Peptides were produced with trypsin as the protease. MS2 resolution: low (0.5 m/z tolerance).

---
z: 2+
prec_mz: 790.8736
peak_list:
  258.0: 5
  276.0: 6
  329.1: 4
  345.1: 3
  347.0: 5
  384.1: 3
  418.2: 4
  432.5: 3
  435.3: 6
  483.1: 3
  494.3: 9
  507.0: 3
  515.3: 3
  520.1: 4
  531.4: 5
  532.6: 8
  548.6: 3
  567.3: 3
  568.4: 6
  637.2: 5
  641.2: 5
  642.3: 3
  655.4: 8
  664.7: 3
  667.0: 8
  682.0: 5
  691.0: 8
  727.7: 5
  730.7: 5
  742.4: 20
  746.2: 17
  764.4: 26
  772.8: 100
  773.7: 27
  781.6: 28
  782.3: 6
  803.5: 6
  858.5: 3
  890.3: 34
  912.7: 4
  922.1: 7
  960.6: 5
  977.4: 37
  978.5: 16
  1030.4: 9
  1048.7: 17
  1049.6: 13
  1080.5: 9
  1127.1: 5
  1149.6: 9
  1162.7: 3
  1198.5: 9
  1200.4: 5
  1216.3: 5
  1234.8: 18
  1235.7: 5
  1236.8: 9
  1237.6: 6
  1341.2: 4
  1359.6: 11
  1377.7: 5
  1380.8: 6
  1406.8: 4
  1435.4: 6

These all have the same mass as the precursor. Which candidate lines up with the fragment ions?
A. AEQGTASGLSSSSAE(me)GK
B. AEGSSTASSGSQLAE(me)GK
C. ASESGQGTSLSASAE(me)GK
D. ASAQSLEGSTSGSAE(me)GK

B fits best. b and y ions with a match: 8 for A, 18 for B, 7 for C and 5 for D.

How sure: 0.90
Ion assignments:
mz,ion
347.0,y3 +E(me)GK
418.2,y4 +A
531.4,y5 +L
746.2,y7 +SQ
803.5,y8 +G
890.3,y9 +S
977.4,y10 +S
1048.7,y11 +A
1149.6,y12 +T
1236.8,y13 +S
1380.8,y15 +GS
258.0,b3 +AEG
345.1,b4 +S
1377.7,b15
329.1,y3-H2O
1030.4,y11-H2O
515.3,b6-H2O
1359.6,b15-H2O
781.6,p-H2O^2
978.5,y10 13C
1049.6,y11 13C